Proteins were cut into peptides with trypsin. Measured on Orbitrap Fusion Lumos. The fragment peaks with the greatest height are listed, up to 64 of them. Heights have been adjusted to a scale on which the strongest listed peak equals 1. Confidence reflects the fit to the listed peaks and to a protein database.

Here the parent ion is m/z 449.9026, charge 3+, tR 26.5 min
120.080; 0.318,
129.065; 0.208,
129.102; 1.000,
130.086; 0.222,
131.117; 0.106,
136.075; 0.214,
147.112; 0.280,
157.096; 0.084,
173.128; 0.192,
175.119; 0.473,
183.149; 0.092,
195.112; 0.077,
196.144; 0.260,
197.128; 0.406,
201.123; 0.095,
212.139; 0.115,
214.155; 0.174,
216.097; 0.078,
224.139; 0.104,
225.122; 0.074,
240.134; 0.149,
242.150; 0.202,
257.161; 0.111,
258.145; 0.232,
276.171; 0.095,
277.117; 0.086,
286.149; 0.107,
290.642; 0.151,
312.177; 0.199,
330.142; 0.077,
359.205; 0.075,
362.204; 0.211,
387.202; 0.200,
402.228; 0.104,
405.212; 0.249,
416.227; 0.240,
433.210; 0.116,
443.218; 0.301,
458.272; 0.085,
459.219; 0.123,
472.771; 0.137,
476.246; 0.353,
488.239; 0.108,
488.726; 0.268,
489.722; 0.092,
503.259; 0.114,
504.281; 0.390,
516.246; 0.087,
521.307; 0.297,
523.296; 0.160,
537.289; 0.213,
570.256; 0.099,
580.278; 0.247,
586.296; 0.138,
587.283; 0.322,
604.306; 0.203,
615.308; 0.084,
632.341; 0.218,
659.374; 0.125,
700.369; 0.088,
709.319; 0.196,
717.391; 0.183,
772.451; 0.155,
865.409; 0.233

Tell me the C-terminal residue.
Arginine, symbol R.

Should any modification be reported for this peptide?
No.

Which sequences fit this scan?
QILQGVEHMHR
Match confidence: 0.99
Lower-ranked matches: n/a

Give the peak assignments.
175.119 (y1), 312.177 (y2), 443.218 (y3), 580.278 (y4), 290.642 (y4^2), 709.319 (y5), 865.409 (y7), 433.210 (y7^2), 242.150 (b2), 488.726 (y8-NH3^2), 224.139 (b2-H2O), 225.122 (b2-NH3), 214.155 (a2)

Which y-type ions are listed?
y1, y2, y3, y4, y5 and y7.

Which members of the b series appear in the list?
b2.

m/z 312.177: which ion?
That peak, m/z 312.177, is y2: the last 2 residues (HR), charge 1+.

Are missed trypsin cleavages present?
Missed cleavages: none.